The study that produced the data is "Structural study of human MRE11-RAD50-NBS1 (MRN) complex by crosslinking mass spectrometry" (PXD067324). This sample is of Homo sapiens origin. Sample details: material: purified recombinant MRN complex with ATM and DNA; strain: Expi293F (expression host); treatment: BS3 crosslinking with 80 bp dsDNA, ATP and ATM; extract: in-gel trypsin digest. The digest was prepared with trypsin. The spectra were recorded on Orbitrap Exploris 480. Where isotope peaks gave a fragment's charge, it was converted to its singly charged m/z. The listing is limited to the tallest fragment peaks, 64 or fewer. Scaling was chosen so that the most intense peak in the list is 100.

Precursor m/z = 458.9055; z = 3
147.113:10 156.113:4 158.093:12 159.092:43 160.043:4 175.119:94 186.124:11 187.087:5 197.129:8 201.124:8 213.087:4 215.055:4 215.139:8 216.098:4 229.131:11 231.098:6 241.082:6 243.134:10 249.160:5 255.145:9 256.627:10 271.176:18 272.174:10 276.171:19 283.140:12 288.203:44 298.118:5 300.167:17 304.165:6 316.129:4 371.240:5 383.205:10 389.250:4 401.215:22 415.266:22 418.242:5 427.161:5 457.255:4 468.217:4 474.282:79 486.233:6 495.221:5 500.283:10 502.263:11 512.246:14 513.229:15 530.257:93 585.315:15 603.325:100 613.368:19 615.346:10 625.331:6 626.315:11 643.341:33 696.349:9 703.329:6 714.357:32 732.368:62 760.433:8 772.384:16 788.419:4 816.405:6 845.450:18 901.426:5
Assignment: [+57.0215]-KNTELEEWLR
Match confidence: 65%
Not ruled out: K[+57.0215]NTELEEWLR [25%]
Positional isomers that this scan does not fully resolve.
Protein: Nibrin (NBN, O60934)
Measured neutral mass: 1373.695 Da
Peak assignments (first sequence): 175.119 is y1 +R | 288.203 is y2 +L | 474.282 is y3 +W | 603.325 is y4 +E | 732.368 is y5 +E | 845.450 is y6 +L | 186.124 is b1 +[+57.0215]-K | 300.167 is b2 +N | 401.215 is b3 +T | 530.257 is b4 +E | 643.341 is b5 +L | 772.384 is b6 +E | 901.426 is b7 +E | 158.093 is y1-NH3 | 271.176 is y2-NH3 | 457.255 is y3-NH3 | 229.131 is y3-NH3++ | 585.315 is y4-H2O | 714.357 is y5-H2O | 283.140 is b2-NH3 | 383.205 is b3-H2O | 512.246 is b4-H2O | 513.229 is b4-NH3 | 256.627 is b4-H2O++ | 625.331 is b5-H2O | 626.315 is b5-NH3 | 272.174 is a2 | 502.263 is a4 | 615.346 is a5 | 213.087 is int. TE-H2O | 215.139 is int. EL-CO | 216.098 is int. NT | 231.098 is int. TE | 243.134 is int. EL | 298.118 is int. EW-H2O | 316.129 is int. EW | 159.092 is imm W